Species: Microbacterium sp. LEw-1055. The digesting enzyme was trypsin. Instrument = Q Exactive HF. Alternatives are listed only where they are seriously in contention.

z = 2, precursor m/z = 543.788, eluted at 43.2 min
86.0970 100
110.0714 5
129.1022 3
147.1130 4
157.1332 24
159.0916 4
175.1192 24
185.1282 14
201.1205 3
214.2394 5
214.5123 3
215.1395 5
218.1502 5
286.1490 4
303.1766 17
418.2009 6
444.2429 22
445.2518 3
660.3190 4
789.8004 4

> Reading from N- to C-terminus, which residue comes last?
K = lysine.

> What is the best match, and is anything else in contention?
ALIETDPEAK
Est. probability: 99%

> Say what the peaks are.
147.1130 = y1 | 218.1502 = y2 | 444.2429 = y4 | 660.3190 = y6 | 185.1282 = b2 | 129.1022 = y1-H2O | 201.1205 = y2-NH3 | 157.1332 = a2 | 86.0970 = imm L/I

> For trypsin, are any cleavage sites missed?
The peptide contains none.

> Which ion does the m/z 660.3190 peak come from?
The ion y6 accounts for m/z 660.3190: the last 6 residues (TDPEAK), charge 1+.

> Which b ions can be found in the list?
b2.

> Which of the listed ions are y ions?
y1, y2, y4 and y6.